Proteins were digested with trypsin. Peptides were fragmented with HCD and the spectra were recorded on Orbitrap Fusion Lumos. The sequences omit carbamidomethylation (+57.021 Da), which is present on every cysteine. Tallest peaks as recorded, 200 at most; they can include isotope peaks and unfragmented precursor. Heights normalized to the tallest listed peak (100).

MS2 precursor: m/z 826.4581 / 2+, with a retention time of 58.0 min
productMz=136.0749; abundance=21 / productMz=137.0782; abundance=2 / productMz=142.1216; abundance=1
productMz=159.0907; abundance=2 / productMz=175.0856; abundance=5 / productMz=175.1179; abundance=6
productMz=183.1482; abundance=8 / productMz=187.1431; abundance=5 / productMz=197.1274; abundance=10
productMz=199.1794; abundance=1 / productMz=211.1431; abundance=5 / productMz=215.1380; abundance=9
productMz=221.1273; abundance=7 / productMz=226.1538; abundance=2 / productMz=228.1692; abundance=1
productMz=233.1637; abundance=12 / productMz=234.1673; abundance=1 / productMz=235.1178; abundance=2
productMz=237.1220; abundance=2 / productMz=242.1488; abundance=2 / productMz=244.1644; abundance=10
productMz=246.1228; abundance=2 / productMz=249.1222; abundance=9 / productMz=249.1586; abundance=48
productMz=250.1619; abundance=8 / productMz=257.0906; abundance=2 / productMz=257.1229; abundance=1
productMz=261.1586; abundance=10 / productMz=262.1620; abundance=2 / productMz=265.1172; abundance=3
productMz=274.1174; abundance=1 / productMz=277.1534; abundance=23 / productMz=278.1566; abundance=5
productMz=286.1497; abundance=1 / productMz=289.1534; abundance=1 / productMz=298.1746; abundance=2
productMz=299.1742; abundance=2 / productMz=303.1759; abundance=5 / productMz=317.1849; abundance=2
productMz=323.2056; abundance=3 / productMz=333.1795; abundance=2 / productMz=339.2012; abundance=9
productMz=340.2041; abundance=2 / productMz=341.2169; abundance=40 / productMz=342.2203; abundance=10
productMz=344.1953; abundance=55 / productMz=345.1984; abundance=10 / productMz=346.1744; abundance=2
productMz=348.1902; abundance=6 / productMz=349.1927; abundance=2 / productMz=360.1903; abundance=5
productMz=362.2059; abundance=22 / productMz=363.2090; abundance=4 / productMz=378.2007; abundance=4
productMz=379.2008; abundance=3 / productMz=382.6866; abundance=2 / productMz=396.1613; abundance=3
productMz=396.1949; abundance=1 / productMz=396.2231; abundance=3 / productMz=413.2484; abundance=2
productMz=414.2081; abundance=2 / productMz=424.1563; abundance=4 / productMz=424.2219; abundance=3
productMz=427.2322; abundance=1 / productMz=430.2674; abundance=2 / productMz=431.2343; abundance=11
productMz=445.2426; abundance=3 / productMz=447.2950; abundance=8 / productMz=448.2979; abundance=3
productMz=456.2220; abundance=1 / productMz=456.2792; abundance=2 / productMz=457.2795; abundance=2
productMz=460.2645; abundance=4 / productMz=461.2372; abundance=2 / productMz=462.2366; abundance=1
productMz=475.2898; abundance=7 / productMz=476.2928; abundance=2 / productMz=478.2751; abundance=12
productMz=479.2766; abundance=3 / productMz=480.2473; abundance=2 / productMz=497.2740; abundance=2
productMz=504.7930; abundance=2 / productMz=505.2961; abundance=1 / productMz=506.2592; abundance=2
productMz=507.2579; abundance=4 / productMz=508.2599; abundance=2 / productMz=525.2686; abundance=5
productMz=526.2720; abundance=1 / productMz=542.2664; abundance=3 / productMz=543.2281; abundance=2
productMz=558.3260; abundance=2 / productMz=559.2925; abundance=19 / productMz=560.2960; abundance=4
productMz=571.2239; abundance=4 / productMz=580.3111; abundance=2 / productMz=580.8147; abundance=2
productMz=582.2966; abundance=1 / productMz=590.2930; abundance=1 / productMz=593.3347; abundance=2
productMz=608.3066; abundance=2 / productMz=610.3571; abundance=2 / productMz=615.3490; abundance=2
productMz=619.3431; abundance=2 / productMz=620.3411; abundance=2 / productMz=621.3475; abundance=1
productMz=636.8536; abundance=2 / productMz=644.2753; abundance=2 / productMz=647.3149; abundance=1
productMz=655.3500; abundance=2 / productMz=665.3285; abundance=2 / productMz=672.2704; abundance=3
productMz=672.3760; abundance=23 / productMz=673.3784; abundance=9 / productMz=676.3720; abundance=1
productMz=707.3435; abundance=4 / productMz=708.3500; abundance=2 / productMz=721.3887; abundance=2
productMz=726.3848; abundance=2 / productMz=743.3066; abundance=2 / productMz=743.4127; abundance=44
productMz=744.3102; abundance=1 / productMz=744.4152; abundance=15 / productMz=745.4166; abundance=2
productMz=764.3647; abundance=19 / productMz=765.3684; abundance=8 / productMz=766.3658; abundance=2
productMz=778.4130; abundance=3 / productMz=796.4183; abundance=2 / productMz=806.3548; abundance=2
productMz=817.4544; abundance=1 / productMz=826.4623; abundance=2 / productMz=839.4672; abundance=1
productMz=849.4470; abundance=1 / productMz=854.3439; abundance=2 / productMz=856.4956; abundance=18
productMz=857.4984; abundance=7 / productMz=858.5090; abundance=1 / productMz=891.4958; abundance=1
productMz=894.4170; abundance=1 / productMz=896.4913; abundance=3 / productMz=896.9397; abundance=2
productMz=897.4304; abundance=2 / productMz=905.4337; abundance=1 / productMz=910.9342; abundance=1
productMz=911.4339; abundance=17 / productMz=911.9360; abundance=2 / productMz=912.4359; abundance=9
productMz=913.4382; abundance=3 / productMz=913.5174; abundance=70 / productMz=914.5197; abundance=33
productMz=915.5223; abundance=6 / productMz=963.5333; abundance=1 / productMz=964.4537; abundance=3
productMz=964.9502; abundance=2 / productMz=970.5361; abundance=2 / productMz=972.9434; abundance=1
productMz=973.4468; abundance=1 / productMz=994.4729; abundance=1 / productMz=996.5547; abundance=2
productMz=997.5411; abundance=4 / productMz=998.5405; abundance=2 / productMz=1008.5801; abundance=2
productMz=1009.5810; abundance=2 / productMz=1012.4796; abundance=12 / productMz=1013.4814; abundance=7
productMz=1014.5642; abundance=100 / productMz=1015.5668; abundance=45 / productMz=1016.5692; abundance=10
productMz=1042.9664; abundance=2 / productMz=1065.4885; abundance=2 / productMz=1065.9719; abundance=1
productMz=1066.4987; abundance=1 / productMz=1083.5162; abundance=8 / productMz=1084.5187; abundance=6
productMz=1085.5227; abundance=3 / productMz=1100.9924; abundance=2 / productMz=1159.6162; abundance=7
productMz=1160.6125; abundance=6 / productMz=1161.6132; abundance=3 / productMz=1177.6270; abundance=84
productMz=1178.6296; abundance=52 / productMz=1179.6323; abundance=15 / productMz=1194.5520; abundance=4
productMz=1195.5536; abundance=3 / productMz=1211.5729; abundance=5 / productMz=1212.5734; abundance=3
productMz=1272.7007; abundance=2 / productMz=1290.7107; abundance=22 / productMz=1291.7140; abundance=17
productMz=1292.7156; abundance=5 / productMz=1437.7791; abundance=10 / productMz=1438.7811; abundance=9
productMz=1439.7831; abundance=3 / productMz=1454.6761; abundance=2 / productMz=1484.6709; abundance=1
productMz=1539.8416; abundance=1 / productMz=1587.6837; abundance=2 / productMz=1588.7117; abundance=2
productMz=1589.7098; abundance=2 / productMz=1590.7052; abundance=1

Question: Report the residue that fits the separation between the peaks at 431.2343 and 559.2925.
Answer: The residue mass of glutamine (Q) is 128.0586, which matches the gap of 128.0582.

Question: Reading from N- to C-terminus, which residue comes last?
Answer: Arginine [R].

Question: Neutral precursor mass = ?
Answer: That works out to 1650.902 Da: (m/z − 1.00728) × 2.

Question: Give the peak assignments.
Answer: 175.12 is y1 +R | 303.18 is y2 +Q | 431.23 is y3 +Q | 559.29 is y4 +Q | 672.38 is y5 +L | 743.41 is y6 +A | 856.50 is y7 +L | 913.52 is y8 +G | 1014.56 is y9 +T | 1177.63 is y10 +Y | 1290.71 is y11 +L | 1437.78 is y12 +F | 215.14 is b2 +LT | 362.21 is b3 +F | 475.29 is b4 +L | 796.42 is b7 +YTG | 286.15 is y2-NH3 | 414.21 is y3-NH3 | 542.27 is y4-NH3 | 655.35 is y5-NH3 | 726.38 is y6-NH3 | 839.47 is y7-NH3 | 896.49 is y8-NH3 | 996.55 is y9-H2O | 997.54 is y9-NH3 | 1159.62 is y10-H2O | 580.31 is y10-H2O^2 | 1272.70 is y11-H2O | 636.85 is y11-H2O^2 | 197.13 is b2-H2O | 344.20 is b3-H2O | 457.28 is b4-H2O | 620.34 is b5-H2O | 721.39 is b6-H2O | 778.41 is b7-H2O | 891.50 is b8-H2O | 187.14 is a2 | 447.30 is a4 | 817.45 is precursor-H2O^2 | 826.46 is precursor^2 | 221.13 is int(TF-CO) | 233.16 is int(FL-CO) | 237.12 is int(YT-CO) | 242.15 is int(LQ) | 249.12 is int(TF) | 249.16 is int(LY-CO) | 257.12 is int(QQ) | 261.16 is int(FL) | 265.12 is int(YT) | 277.15 is int(LY) | 360.19 is int(LYT-H2O) | 378.20 is int(LYT) | 424.22 is int(FLY) | 525.27 is int(TFLY) | 136.07 is imm(Y) | 137.08 is imm(Y) iso1 | 234.17 is int(FL-CO) iso1 | 250.16 is int(LY-CO) iso1 | 262.16 is int(FL) iso1 | 278.16 is int(LY) iso1 | 345.20 is b3-H2O iso1 | 363.21 is b3 iso1 | 448.30 is a4 iso1 | 476.29 is b4 iso1 | 526.27 is int(TFLY) iso1 | 560.30 is y4 iso1 | 580.81 is y10-H2O^2 iso1 | 621.35 is b5-H2O iso1 | 673.38 is y5 iso1 | 744.42 is y6 iso1 | 745.42 is y6 iso2 | 857.50 is y7 iso1 | 858.51 is y7 iso2 | 914.52 is y8 iso1 | 915.52 is y8 iso2 | 998.54 is y9-NH3 iso1 | 1015.57 is y9 iso1 | 1016.57 is y9 iso2 | 1160.61 is y10-H2O iso1 | 1161.61 is y10-H2O iso2 | 1178.63 is y10 iso1 | 1179.63 is y10 iso2 | 1291.71 is y11 iso1 | 1292.72 is y11 iso2 | 1438.78 is y12 iso1 | 1439.78 is y12 iso2

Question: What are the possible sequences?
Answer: LTFLYTGLALQQQR
Assignment confidence: 0.99
Alternative assignments: none

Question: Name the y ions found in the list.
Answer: y1, y2, y3, y4, y5, y6, y7, y8, y9, y10, y11 and y12.

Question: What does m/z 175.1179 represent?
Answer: The identity of the m/z 175.1179 peak is y1: the last residue (R), charge 1+.

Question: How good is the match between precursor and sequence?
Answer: We calculate m/z 826.4619, so the error is -4.7 ppm.

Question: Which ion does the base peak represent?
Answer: Identity of m/z 1014.5642: y9 - the last 9 residues (TGLALQQQR), charge 1+.